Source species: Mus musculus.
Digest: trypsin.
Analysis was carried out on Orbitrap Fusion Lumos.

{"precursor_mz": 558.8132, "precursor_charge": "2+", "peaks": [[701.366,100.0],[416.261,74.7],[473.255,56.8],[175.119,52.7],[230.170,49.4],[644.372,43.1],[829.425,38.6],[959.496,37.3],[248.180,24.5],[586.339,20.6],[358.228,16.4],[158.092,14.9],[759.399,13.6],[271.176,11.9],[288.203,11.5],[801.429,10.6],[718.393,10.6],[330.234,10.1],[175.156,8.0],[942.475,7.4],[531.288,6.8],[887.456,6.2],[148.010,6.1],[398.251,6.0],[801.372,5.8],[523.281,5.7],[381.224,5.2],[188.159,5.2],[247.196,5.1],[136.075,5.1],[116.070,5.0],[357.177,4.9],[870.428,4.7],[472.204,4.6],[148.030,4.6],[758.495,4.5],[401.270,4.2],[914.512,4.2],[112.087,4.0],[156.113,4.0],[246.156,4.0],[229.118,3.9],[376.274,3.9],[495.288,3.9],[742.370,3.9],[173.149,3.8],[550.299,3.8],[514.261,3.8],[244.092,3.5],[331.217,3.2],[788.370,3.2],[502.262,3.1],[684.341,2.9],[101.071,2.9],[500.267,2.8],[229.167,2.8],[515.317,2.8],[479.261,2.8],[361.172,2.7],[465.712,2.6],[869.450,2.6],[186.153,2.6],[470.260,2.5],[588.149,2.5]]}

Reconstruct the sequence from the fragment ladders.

The neutral mass of the precursor (m/z 558.8132, 2+) is 1115.612 Da.

The y ladder begins at 19.018 (water plus a proton) and is read from the C-terminus:
y1 175.119: +156.101 = R
y2 288.203: +113.084 = L/I
y3 416.261: +128.058 = Q
y4 531.288: +115.027 = D
y5 644.372: +113.084 = L/I
y6 759.399: +115.027 = D
Subtracting the last y ion from MH+: 357.22 = Q with the terminal +229.16

Here is the b series, read from the N-terminus and starting from a proton (1.007):
b1 358.228: +357.221 = Q with the terminal +229.16
b2 473.255: +115.027 = D
b3 586.339: +113.084 = L/I
b4 701.366: +115.027 = D
b5 829.425: +128.059 = Q
Spacing between the final b ion and MH+ minus water: 269.18 = tentatively L/I + R, order unknown

The match is [TMT6plex]-QDLDQLR (calculated mass 1115.614 Da). The mass differences alone cannot distinguish L from I.

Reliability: very high, 99%
Fragment annotation: 175.119 = y1, 288.203 = y2, 416.261 = y3, 531.288 = y4, 644.372 = y5, 759.399 = y6, 358.228 = b1, 473.255 = b2, 586.339 = b3, 701.366 = b4, 829.425 = b5, 158.092 = y1-NH3, 271.176 = y2-NH3, 398.251 = y3-H2O, 514.261 = y4-NH3, 742.370 = y6-NH3, 684.341 = b4-NH3, 330.234 = a1, 801.429 = a5, 550.299 = prec-NH3++, 229.118 = internal DL, 244.092 = internal DQ, 357.177 = internal LDQ, 470.260 = internal LDQL, 472.204 = internal DLDQ, 101.071 = imm(Q), 112.087 = imm(R-NH3), 230.170 = intact tag